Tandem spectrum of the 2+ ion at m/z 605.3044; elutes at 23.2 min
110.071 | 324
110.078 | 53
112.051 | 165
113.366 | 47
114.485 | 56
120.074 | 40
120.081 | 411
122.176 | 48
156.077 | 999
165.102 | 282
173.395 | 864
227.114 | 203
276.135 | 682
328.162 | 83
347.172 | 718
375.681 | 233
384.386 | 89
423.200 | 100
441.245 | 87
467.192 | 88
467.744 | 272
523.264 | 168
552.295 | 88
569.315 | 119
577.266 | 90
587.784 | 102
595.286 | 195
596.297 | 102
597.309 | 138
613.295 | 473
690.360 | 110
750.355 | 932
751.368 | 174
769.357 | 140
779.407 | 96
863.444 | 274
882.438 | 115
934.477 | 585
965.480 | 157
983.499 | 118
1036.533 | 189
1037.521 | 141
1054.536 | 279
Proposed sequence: FQAIHGDLTAH
P(correct): 99%
Alternative assignments: -
Theoretical neutral mass: 1208.5938 Da
Explained intensity: 76%
Cleavages seen: 8 of 10
Protein's organism: Ferrimicrobium acidiphilum
Observed mass: 1208.594 Da
Termini: one end was not made by the enzyme
Peak annotations: 110.071 imm H; 120.081 imm F; 156.077 y1; 227.114 y2; 276.135 b2; 328.162 y3; 347.172 b3; 375.681 y7^2+; 423.200 int(IHGD); 441.245 y4; 467.744 y9^2+; 523.264 y10-NH3^2+; 595.286 y6-H2O; 596.297 parent-H2O^2+; 597.309 b5; 613.295 y6; 750.355 y7; 769.357 b7; 863.444 y8; 882.438 b8; 934.477 y9; 965.480 b9-H2O; 983.499 b9; 1036.533 b10-H2O; 1037.521 b10-NH3; 1054.536 b10

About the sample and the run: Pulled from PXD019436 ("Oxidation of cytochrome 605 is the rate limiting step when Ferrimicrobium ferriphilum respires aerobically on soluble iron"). The sample derives from Ferrimicrobium acidiphilum DSM 19497. Sample conditions: run type: fraction series; strain: DSM 19497; material: cells; fraction: basic reverse phase fraction 08. The peptides come from proteins digested with trypsin. MS2 spectra: HCD, acquired on Orbitrap Fusion.